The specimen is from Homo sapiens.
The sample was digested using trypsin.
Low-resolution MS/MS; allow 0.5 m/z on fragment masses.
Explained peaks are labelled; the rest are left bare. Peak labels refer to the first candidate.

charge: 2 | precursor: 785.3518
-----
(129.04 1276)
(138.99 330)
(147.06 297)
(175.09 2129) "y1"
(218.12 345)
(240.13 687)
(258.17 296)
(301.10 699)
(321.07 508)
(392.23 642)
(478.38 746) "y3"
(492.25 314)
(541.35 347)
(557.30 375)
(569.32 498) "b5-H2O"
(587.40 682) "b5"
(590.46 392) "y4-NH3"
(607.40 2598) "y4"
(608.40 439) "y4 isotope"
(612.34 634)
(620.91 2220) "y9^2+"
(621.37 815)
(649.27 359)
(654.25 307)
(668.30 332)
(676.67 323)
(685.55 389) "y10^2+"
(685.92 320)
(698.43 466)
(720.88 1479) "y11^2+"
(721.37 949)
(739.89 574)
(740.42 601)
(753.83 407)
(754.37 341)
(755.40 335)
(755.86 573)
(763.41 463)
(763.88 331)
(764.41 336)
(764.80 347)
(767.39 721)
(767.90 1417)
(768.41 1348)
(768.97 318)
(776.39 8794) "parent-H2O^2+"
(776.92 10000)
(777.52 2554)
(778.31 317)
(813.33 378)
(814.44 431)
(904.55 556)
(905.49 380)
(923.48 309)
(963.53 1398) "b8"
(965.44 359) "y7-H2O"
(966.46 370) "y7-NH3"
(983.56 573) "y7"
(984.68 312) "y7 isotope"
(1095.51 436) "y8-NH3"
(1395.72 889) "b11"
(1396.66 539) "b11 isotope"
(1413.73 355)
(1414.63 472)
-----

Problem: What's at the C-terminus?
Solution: Arginine, symbol R.

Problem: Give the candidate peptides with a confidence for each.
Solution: EAEKETC(+57.02)DEFRR (99%)

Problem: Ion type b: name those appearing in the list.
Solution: b5, b8 and b11.

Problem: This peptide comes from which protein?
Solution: Serine protease inhibitor Kazal-type 5 (SPINK5, Q9NQ38), residues 626 to 637.